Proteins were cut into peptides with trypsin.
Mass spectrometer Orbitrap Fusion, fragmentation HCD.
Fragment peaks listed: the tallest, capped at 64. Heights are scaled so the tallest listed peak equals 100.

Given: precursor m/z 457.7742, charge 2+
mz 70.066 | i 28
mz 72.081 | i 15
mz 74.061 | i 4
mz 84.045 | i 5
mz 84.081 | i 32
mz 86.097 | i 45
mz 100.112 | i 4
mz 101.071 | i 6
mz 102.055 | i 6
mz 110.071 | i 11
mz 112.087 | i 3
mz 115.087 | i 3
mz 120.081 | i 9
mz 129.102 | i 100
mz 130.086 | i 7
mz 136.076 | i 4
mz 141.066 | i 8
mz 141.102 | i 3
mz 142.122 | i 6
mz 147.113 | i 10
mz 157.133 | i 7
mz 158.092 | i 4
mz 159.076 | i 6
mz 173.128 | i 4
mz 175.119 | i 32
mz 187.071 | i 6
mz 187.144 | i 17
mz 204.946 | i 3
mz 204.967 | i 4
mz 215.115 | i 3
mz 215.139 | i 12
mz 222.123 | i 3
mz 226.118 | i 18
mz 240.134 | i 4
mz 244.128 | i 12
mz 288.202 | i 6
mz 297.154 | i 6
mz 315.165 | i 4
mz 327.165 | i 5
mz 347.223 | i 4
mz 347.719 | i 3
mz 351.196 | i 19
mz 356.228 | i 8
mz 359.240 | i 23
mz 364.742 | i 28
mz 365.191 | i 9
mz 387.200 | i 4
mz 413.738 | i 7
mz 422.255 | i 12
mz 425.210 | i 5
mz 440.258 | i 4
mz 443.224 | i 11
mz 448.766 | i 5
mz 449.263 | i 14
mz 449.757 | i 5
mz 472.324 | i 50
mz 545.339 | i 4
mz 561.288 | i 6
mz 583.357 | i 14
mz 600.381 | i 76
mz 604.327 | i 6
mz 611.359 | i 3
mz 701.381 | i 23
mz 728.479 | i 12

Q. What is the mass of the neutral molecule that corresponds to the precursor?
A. 913.534 Da, which is the difference m/z − 1.00728 multiplied by 2.

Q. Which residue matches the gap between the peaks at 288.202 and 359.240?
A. A difference of 71.038 is observed; it matches alanine (A), residue mass 71.037.

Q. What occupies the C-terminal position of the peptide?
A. Arginine, written R.

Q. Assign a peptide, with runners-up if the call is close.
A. ADKQLALR - very strong, 99%

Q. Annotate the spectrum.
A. 84.045 = immonium Q-NH3, 84.081 = immonium K-NH3, 86.097 = immonium L/I, 101.071 = immonium Q, 112.087 = immonium R-NH3, 158.092 = y1-NH3, 159.076 = a2, 175.119 = y1, 187.071 = b2, 244.128 = internal DK, 288.202 = y2, 297.154 = b3-H2O, 315.165 = b3, 356.228 = y6-NH3++, 359.240 = y3, 364.742 = y6++, 413.738 = y7-NH3++, 422.255 = y7++, 425.210 = b4-H2O, 443.224 = b4, 448.766 = p-H2O++, 449.263 = p-NH3++, 472.324 = y4, 583.357 = y5-NH3, 600.381 = y5, 728.479 = y6